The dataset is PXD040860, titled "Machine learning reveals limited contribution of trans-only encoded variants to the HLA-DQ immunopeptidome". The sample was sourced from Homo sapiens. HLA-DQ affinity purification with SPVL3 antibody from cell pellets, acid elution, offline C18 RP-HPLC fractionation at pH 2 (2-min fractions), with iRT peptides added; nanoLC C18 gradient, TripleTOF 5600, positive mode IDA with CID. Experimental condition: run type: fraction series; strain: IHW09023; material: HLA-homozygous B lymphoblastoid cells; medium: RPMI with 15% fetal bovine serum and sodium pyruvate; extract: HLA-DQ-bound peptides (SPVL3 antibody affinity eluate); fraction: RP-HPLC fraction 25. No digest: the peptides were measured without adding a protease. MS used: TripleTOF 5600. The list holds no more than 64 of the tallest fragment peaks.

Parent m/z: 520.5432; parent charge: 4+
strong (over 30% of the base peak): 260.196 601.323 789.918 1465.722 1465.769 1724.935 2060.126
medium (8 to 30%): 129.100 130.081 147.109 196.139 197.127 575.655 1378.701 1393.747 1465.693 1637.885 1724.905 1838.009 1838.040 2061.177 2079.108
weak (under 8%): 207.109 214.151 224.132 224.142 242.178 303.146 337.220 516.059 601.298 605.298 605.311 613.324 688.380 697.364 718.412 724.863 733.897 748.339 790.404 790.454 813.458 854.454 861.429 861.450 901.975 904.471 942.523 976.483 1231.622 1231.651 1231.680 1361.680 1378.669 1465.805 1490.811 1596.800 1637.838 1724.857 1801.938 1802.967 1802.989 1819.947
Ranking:
1) QLLSFVRDLNQYRADIK	90%
Elemental formula: C93H151N27O27
Error: +7.9 ppm
Matched intensity: 30%
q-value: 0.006
Order taken from the database: Q1-L2, R7-D15
Labelled peaks: 260.20: y2+, 1724.91: y14+, 1838.01: y15+, 575.66: y14+++, 2079.11: precursor+, 1637.89: y13+, 147.11: y1+, 129.10: y1-H2O+, 1802.97: b15-NH3+, 224.14: b2-H2O+, 688.38: b6+, 1819.95: b15+, 337.22: b3-H2O+, 1490.81: y12+, 901.98: b15-NH3++, 1801.94: b15-H2O+, 214.15: a2+, 613.32: y15+++, 854.45: y14-NH3++, 942.52: b8-NH3+